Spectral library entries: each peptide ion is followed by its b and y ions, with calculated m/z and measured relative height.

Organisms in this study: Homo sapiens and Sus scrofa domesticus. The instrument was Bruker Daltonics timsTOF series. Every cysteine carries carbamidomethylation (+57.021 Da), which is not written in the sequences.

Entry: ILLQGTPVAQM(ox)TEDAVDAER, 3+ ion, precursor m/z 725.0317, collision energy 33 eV
> (340.259,49) b3
> (576.745,86) y10^2+
> (589.294,57) y5
> (626.387,72) b6
> (640.775,55) y11^2+
> (660.331,100) y6
> (774.354,70) y14^2+
> (775.358,76) y7
> (822.508,34) b8
> (904.401,67) y8
> (917.418,53) y17^2+
> (1005.448,65) y9
> (1021.604,51) b10
> (1152.484,12) y10

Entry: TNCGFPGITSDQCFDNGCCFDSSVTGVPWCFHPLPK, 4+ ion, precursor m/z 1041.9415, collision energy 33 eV
> (433.150,25) b4
> (580.218,73) b5
> (591.300,68) y9^2+
> (847.377,78) b8
> (898.460,26) y7
> (948.424,24) b9
> (1035.456,37) b10
> (1147.513,79) y19^2+
> (1181.592,61) y9
> (1233.045,22) y21^2+
> (1290.559,100) y22^2+

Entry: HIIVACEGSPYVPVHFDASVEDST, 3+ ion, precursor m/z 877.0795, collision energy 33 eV
> (322.124,45) y3
> (364.234,7) b3
> (440.721,64) b8^2+
> (451.167,57) y4
> (463.303,55) b4
> (484.237,100) b9^2+
> (532.763,51) b10^2+
> (534.340,43) b5
> (550.235,16) y5
> (614.295,48) b11^2+
> (637.268,67) y6
> (652.294,77) y12^2+
> (663.829,73) b12^2+
> (823.413,8) b7
> (880.435,20) b8
> (903.913,33) y17^2+
> (967.467,16) b9
> (996.985,35) b18^2+
> (1090.036,45) b20^2+
> (1154.557,35) b21^2+
> (1212.070,73) b22^2+
> (1227.583,55) b11
> (1246.586,55) y23^2+
> (1303.580,32) y12
> (1326.651,86) b12
> (1402.649,15) y13

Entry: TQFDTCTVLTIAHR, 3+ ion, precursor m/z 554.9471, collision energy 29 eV
> (312.178,30) y2
> (492.209,77) b4
> (496.299,68) y4
> (597.347,73) y5
> (710.431,89) y6
> (717.364,98) y12^2+
> (753.287,67) b6
> (781.393,61) y13^2+
> (809.499,100) y7
> (854.335,89) b7
> (910.547,77) y8

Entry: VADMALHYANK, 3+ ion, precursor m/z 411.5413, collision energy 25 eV
> (286.140,42) b3
> (332.193,45) y3
> (474.242,100) y8^2+
> (495.256,55) y4
> (531.755,89) y9^2+
> (632.315,33) y5
> (745.399,53) y6
> (816.436,17) y7
> (947.477,42) y8

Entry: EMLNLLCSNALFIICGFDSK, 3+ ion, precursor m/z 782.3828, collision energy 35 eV
> (261.090,95) b2
> (470.234,72) y8^2+
> (488.217,23) b4
> (496.240,61) y4
> (543.768,58) y9^2+
> (553.262,73) y5
> (713.292,91) y6
> (714.385,33) b6
> (826.376,100) y7
> (939.460,50) y8
> (961.448,53) b8
> (1075.491,49) b9
> (1086.529,93) y9
> (1146.528,41) b10
> (1199.613,68) y10

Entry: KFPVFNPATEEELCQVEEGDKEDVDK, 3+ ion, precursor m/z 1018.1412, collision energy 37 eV
> (472.292,40) b4
> (605.278,87) y5
> (733.373,23) y6
> (733.403,43) b6
> (775.836,100) y13^2+
> (895.925,66) b15^2+
> (901.493,41) b8
> (905.421,34) y8
> (1034.464,75) y9
> (1163.506,38) y10
> (1389.668,9) b12
> (1390.633,36) y12

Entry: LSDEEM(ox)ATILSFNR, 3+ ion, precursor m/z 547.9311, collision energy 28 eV
> (316.150,95) b3
> (436.230,95) y3
> (445.193,65) b4
> (523.262,100) y4
> (574.235,52) b5
> (599.300,61) y10^2+
> (636.346,86) y5
> (721.271,70) b6
> (749.430,56) y6
> (792.308,52) b7
> (893.356,75) b8
> (921.515,57) y8
> (1006.440,34) b9

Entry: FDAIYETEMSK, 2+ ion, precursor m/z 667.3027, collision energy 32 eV
> (263.103,40) b2
> (334.140,100) b3
> (365.185,69) y3
> (447.224,32) b4
> (595.276,39) y5
> (724.318,64) y6
> (739.330,70) b6
> (887.382,74) y7
> (1000.466,50) y8
> (1071.503,36) y9
> (1186.530,11) y10

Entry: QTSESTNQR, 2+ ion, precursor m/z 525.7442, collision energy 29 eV
> (230.114,69) b2
> (303.178,83) y2
> (417.220,50) y3
> (518.268,67) y4
> (605.300,100) y5
> (734.343,53) y6
> (821.375,62) y7
> (876.369,7) b8
> (922.422,69) y8

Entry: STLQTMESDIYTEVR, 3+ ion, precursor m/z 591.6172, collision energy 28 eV
> (274.187,33) y2
> (334.174,83) y5^2+
> (390.716,69) y6^2+
> (403.230,88) y3
> (430.230,95) b4
> (504.278,100) y4
> (531.277,41) b5
> (667.341,75) y5
> (878.392,49) b8
> (982.484,37) y8
> (993.419,20) b9
> (1269.567,8) b11
> (1370.614,8) b12